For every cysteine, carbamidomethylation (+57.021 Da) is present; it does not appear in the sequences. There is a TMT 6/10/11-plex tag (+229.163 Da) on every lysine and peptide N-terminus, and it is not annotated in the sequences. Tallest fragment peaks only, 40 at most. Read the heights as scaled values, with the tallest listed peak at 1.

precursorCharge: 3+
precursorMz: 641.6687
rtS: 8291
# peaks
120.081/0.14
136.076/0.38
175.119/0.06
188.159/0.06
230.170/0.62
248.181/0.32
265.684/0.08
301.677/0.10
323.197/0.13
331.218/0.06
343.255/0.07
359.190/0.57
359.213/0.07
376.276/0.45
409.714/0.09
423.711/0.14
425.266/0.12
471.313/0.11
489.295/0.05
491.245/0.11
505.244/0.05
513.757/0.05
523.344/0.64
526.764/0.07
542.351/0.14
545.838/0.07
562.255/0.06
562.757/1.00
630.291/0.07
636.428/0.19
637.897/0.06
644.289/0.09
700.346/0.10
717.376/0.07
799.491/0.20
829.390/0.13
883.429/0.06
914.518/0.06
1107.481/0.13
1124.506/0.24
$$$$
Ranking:
  TRDDEYDYLFK, high
Calculated monoisotopic mass: 1921.9827 Da; Mass error: +0.8 ppm; Intensity explained: 74%; Bonds covered: 9 of 10; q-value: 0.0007; Precursor neutral mass: 1921.984 Da; Residues whose order the peaks leave open: R2-D3
Explained peaks:
b7^2+	562.76
y2	523.34
cleaved tag	230.17
b4^2+	359.19
y1	376.28
immonium Y	136.08
b7	1124.51
y4	799.49
y3	636.43
b5^2+	423.71
immonium F	120.08
b7-NH3	1107.48
b5-NH3	829.39
b4-NH3	700.35
b3^2+	301.68
b8^2+	644.29
b4	717.38
y5	914.52
b1	331.22
b6^2+	505.24

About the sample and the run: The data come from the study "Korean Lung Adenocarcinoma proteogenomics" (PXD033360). Source species: Homo sapiens. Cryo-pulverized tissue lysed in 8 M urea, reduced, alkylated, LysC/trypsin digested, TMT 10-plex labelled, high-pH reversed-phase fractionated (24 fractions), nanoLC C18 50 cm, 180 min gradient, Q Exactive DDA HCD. Recorded for this sample: material: lung tissue; clinical group: never-smoker lung adenocarcinoma without EGFR or ALK alteration; extract: tryptic peptides, high-pH reversed-phase fraction, global proteome; fraction: 6. Protein cleavage by trypsin. Instrument = Q Exactive; fragmentation = HCD.